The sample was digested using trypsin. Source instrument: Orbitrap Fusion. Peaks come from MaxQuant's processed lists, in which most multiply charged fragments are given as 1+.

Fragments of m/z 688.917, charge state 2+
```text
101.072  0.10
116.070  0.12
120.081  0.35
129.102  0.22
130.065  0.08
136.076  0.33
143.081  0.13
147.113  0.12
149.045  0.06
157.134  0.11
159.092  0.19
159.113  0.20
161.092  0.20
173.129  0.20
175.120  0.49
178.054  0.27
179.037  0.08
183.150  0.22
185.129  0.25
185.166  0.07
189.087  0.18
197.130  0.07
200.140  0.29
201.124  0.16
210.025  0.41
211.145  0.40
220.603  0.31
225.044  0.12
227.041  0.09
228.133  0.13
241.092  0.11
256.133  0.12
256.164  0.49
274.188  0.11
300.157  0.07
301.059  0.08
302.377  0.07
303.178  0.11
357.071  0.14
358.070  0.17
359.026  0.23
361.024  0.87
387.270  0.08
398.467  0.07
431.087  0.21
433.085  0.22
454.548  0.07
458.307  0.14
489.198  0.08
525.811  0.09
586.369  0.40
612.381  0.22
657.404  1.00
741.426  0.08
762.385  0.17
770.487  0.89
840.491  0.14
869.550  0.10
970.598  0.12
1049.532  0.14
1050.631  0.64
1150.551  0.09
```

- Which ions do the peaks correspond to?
  y1+ = 175.120 | y2+ = 303.178 | y5+ = 612.381 | y6+ = 741.426 | y7+ = 840.491 | y9+ = 1050.631 | y9++ = 525.811 | b2+ = 143.081 | b3+ = 256.164 | imm. Q = 101.072

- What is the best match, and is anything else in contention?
  AALAPLVEPVLQR (0.99)

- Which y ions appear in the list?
  y1, y2, y5, y6, y7 and y9.

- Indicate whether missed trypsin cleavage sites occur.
  Missed sites: 0.